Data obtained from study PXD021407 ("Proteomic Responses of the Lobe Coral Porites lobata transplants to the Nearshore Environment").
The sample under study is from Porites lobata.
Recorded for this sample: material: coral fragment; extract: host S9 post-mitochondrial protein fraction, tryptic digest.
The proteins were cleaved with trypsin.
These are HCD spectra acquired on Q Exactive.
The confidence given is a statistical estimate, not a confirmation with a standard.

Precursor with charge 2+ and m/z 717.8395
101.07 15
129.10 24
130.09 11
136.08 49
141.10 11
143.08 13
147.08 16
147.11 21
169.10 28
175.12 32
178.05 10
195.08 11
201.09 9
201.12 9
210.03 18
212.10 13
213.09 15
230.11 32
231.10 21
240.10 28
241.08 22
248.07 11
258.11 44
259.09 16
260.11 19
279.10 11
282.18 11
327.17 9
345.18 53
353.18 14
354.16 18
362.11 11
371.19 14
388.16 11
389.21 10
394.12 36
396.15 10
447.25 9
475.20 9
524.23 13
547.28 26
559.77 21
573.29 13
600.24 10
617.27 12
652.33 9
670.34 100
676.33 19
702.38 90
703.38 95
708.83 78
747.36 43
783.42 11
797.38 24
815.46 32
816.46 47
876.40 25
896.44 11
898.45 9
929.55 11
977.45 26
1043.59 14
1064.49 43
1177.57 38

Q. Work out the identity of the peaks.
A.
- 175.12: y1 +R
- 389.21: y3 +VD
- 547.28: y5 +SA
- 676.33: y6 +E
- 747.36: y7 +A
- 876.40: y8 +E
- 977.45: y9 +T
- 1064.49: y10 +S
- 1177.57: y11 +L
- 258.11: b2 +QE
- 371.19: b3 +L
- 524.23: y10-NH3++
- 240.10: b2-H2O
- 241.08: b2-NH3
- 353.18: b3-H2O
- 354.16: b3-NH3
- 101.07: a1
- 230.11: a2
- 708.83: prec-H2O++

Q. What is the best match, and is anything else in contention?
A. QELSTEAESAVDR (prob. 0.99)

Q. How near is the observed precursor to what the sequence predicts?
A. With a calculated m/z of 717.8390, the error comes to +0.7 ppm.

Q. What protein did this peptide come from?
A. PH domain-containing protein (PLOB_00000436, A0ABN8MN50), residues 1379 to 1391.

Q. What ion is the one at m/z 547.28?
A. The ion y5 accounts for m/z 547.28: the last 5 residues (SAVDR), charge 1+.

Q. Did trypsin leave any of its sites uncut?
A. Count: 0.